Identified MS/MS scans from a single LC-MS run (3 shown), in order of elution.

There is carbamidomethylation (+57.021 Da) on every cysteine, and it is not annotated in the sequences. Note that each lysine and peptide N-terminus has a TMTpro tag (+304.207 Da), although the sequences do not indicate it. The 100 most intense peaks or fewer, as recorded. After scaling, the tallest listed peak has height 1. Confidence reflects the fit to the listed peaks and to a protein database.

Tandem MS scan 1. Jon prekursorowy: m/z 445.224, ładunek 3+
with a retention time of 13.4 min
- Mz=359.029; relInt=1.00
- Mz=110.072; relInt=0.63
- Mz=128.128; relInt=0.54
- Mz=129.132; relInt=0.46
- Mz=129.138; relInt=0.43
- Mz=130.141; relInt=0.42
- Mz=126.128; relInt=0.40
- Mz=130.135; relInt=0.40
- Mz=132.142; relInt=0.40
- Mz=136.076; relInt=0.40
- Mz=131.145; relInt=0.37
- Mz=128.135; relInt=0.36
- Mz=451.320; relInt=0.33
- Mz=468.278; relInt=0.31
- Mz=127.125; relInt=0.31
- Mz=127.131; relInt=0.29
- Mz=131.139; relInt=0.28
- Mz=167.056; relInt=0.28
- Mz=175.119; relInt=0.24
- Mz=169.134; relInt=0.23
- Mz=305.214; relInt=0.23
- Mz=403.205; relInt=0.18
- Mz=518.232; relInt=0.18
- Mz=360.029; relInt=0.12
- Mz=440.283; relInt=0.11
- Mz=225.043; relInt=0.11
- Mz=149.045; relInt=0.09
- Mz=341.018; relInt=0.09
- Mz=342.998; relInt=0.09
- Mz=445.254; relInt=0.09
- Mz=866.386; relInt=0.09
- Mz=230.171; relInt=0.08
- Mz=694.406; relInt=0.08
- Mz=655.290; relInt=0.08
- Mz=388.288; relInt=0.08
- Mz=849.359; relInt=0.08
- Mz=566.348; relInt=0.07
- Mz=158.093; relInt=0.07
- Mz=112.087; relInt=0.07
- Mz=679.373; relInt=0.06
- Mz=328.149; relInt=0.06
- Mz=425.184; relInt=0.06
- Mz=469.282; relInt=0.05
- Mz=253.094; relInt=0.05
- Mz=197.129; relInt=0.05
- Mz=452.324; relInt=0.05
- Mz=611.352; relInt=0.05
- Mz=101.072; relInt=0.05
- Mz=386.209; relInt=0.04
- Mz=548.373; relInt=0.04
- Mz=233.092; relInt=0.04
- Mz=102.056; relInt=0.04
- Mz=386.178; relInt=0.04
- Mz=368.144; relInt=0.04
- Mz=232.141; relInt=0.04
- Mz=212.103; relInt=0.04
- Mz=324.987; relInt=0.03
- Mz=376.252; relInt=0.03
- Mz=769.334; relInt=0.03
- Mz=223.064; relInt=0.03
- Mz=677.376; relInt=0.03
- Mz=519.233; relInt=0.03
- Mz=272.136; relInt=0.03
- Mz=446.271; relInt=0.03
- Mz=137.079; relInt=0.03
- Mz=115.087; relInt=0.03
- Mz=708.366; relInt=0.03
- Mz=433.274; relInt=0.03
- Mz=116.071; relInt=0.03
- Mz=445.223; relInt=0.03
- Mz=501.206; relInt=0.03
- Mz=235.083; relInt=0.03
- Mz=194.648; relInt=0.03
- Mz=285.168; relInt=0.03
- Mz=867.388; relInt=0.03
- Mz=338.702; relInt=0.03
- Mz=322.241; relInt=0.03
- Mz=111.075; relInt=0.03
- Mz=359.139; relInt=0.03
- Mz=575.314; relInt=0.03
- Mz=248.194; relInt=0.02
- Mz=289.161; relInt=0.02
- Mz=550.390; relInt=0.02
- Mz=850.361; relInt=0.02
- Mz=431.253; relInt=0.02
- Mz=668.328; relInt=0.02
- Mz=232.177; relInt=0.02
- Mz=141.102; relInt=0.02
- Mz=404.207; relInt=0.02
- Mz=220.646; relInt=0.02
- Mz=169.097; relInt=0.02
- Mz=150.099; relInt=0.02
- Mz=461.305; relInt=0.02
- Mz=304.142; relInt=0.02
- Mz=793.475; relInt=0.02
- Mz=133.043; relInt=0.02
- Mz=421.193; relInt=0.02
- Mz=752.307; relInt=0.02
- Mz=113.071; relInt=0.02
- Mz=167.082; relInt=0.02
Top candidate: YPNHDNNR, 0.99
Chemical formula: C50[13C]7H85N17[15N]2O18
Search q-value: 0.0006
Precursor neutral mass: 1332.650 Da
Order not fixed by the main ion series: none
Ion assignments: 110.072 [Imm-H]; 111.075 [Imm-H 13C]; 112.087 [Imm-R-NH3]; 126.128 [reporter ion]; 127.125 [reporter ion]; 127.131 [reporter ion]; 128.128 [reporter ion]; 128.135 [reporter ion]; 129.132 [reporter ion]; 129.138 [reporter ion]; 130.135 [reporter ion]; 130.141 [reporter ion]; 131.139 [reporter ion]; 131.145 [reporter ion]; 132.142 [reporter ion]; 136.076 [Imm-Y]; 137.079 [Imm-Y 13C]; 158.093 [y(1)-NH3]; 175.119 [y(1)]; 272.136 [y(2)-NH3]; 289.161 [y(2)]; 305.214 [cleaved tag]; 328.149 [y(5)^2]; 386.178 [y(3)-NH3]; 403.205 [y(3)]; 404.207 [y(3) 13C]; 425.184 [y(7)-NH3^2]; 440.283 [a(1)]; 445.223 [parent^3]; 468.278 [b(1)]; 469.282 [b(1) 13C]; 501.206 [y(4)-NH3]; 518.232 [y(4)]; 519.233 [y(4) 13C]; 655.290 [y(5)]; 679.373 [b(3)]; 752.307 [y(6)-NH3]; 769.334 [y(6)]; 849.359 [y(7)-NH3]; 850.361 [y(7)-NH3 13C]; 866.386 [y(7)]; 867.388 [y(7) 13C]

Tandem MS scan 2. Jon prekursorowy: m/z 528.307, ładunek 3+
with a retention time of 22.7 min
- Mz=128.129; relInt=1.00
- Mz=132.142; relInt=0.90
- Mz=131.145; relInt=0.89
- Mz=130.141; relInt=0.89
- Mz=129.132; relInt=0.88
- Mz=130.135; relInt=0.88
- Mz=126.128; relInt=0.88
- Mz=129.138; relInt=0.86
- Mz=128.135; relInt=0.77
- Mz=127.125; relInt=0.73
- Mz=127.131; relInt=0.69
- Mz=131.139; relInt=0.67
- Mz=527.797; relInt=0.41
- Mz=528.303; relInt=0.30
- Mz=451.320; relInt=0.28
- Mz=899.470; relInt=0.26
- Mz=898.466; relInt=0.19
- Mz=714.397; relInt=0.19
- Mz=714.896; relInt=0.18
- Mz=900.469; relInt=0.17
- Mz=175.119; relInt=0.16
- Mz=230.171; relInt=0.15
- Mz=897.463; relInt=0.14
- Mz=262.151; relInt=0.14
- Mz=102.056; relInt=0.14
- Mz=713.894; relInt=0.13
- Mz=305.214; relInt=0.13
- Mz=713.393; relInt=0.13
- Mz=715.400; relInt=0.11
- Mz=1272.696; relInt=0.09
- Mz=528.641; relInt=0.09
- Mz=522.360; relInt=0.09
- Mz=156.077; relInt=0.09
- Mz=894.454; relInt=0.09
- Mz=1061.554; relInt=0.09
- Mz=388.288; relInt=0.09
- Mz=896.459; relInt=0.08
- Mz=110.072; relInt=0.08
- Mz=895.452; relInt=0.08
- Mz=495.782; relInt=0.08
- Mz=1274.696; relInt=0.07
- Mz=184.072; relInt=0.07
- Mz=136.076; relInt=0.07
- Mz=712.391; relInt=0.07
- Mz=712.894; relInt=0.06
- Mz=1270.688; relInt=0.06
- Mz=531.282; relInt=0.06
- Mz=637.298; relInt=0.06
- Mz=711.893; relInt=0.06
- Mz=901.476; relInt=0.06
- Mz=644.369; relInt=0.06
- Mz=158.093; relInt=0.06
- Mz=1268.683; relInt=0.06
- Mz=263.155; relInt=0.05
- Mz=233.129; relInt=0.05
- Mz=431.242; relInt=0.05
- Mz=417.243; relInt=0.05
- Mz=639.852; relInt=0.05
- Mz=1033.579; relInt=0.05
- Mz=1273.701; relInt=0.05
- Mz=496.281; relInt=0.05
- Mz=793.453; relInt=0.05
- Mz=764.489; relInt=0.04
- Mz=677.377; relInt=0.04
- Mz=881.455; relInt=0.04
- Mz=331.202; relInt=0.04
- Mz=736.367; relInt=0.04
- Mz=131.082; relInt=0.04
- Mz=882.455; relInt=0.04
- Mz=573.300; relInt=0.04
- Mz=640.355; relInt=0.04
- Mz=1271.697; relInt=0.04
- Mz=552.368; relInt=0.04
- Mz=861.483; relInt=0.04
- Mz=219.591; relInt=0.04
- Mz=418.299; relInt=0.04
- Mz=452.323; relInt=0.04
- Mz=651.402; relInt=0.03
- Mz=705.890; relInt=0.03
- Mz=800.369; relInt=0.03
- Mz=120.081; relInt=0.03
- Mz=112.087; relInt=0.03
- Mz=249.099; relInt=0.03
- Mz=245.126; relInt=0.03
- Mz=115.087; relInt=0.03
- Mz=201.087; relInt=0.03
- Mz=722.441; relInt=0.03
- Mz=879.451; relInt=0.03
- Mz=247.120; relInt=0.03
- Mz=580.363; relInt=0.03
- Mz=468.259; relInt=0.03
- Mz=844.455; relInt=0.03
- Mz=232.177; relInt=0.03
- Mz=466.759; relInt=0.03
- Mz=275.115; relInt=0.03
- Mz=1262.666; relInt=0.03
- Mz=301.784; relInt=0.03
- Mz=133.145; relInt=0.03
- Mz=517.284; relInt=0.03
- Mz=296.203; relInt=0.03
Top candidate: RAEAEAEAK, 0.98
Chemical formula: C55[13C]14H117N15[15N]4O22
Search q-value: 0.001
Precursor neutral mass: 1581.899 Da
Order not fixed by the main ion series: R1-E3, A4-E5
Ion assignments: 102.056 [Imm-E]; 112.087 [Imm-R-NH3]; 126.128 [reporter ion]; 127.125 [reporter ion]; 127.131 [reporter ion]; 128.129 [reporter ion]; 128.135 [reporter ion]; 129.132 [reporter ion]; 129.138 [reporter ion]; 130.135 [reporter ion]; 130.141 [reporter ion]; 131.139 [reporter ion]; 131.145 [reporter ion]; 132.142 [reporter ion]; 133.145 [reporter ion]; 305.214 [cleaved tag]; 331.202 [b(3)^2]; 417.243 [y(5)-H2O^2]; 431.242 [b(5)^2]; 451.320 [y(1)]; 452.323 [y(1) 13C]; 466.759 [b(6)^2]; 517.284 [y(7)-H2O^2]; 522.360 [y(2)]; 531.282 [b(7)^2]; 644.369 [b(3)-NH3]; 651.402 [y(3)]; 722.441 [y(4)]; 844.455 [b(5)-NH3]; 861.483 [b(5)]; 1061.554 [b(7)]

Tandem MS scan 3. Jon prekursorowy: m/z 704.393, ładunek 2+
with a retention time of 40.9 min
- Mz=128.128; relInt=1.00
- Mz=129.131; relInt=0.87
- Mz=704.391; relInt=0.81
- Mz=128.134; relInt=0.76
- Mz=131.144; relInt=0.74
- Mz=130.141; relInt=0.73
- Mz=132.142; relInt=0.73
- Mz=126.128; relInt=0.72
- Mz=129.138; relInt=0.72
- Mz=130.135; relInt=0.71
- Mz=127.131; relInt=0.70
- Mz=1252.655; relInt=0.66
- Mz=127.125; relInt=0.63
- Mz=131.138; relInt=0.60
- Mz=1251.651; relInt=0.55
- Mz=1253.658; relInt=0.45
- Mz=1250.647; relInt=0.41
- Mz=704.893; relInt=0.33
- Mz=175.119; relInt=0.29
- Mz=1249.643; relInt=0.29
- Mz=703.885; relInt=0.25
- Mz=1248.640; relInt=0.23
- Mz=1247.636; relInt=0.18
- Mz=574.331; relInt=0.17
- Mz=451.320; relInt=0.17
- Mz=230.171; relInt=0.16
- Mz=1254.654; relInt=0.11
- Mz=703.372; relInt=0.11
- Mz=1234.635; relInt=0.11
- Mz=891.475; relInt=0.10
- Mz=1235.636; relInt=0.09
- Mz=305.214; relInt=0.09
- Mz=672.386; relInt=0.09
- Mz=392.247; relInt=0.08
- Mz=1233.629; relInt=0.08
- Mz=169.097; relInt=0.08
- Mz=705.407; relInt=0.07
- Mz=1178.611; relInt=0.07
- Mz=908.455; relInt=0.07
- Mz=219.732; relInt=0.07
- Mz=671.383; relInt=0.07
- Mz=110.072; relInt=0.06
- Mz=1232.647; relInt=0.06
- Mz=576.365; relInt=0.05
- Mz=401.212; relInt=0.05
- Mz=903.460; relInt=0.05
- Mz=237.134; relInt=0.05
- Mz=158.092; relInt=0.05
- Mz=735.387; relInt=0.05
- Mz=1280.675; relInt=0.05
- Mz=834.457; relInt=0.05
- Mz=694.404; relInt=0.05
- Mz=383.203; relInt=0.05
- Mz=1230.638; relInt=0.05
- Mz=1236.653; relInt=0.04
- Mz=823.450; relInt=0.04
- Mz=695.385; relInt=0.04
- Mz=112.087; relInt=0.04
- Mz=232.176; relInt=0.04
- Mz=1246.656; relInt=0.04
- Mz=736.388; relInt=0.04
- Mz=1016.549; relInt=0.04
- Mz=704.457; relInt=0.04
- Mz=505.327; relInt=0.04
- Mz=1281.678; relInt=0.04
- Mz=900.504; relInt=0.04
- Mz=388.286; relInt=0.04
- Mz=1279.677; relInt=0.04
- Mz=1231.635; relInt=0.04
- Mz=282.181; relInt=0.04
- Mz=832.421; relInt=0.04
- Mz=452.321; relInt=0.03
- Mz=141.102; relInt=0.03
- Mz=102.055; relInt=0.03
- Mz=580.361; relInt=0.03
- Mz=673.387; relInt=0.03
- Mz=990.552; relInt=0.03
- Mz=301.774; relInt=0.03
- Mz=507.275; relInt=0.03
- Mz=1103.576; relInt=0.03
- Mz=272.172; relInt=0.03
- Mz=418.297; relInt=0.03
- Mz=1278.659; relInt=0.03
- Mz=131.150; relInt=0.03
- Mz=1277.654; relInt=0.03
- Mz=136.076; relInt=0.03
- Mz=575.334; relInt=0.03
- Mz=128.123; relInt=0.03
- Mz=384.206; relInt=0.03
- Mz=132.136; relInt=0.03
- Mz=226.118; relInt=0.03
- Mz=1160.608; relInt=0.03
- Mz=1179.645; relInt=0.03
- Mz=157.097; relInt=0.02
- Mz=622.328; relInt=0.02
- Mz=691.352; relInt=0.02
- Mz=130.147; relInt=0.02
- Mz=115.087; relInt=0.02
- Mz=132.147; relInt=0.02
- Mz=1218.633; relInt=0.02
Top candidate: SIAEEGVSGVR, 0.99
Chemical formula: C53[13C]7H103N15[15N]2O21
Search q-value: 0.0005
Precursor neutral mass: 1406.771 Da
Order not fixed by the main ion series: S8-V10
Ion assignments: 102.055 [Imm-E]; 112.087 [Imm-R-NH3]; 126.128 [reporter ion]; 127.125 [reporter ion]; 127.131 [reporter ion]; 128.123 [reporter ion]; 128.128 [reporter ion]; 128.134 [reporter ion]; 129.131 [reporter ion]; 129.138 [reporter ion]; 130.135 [reporter ion]; 130.141 [reporter ion]; 130.147 [reporter ion]; 131.138 [reporter ion]; 131.144 [reporter ion]; 131.150 [reporter ion]; 132.136 [reporter ion]; 132.142 [reporter ion]; 132.147 [reporter ion]; 158.092 [y(1)-NH3]; 175.119 [y(1)]; 305.214 [cleaved tag]; 392.247 [b(1)]; 401.212 [y(4)-NH3]; 505.327 [b(2)]; 574.331 [y(6)]; 575.334 [y(6) 13C]; 576.365 [b(3)]; 695.385 [parent-H2O^2]; 704.391 [parent^2]; 704.893 [parent^2 13C]; 832.421 [y(8)]; 834.457 [b(5)]; 891.475 [b(6)]; 903.460 [y(9)]; 990.552 [b(7)]; 1016.549 [y(10)]

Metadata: organism=Arabidopsis thaliana. The study asks how autophagy contributes to acquired thermotolerance in Arabidopsis lacking the HSP70 co-chaperone FES1a. atg7 and atg7 fes1a seedlings were heat-acclimated, exposed to lethal heat stress and allowed to recover for 24 h, with unstressed seedlings as controls, in three biological replicates. Proteomes were compared by TMT quantitative proteomics. Sample details: material: seedlings; medium: MS solid medium. Digested with trypsin. Fragmentation was carried out by HCD, with Q Exactive HF as the instrument.